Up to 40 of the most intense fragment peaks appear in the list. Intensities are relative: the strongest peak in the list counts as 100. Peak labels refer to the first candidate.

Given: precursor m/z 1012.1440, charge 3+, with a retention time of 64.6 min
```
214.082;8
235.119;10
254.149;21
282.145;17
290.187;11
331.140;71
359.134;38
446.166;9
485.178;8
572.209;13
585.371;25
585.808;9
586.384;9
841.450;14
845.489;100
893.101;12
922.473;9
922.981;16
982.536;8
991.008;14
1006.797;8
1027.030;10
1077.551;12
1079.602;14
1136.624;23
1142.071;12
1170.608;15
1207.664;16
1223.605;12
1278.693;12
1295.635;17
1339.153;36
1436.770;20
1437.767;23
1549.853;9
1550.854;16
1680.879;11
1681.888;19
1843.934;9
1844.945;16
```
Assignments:
585.371: y5
845.489: y7
982.536: y8
1079.602: y9
1136.624: y10
1207.664: y11
1278.693: y12
1436.770: y14
1549.853: y15
1680.879: y16
1843.934: y17
922.473: y17²⁺
991.008: y18²⁺
359.134: b2
446.166: b3
485.178: b4-H2O
572.209: b5-H2O
331.140: a2
235.119: PH internal
922.981: y17²⁺+i
1437.767: y14+i
1550.854: y15+i
1681.888: y16+i
1844.945: y17+i
Plausible peptides:
1) [+57.0215]-DWSGSYETAHYMLGTAAGPHPYPTIVR (0.70)

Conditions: Biological source: Escherichia coli. Protein digestion was performed with trypsin. Data were collected with HCD fragmentation on Q Exactive.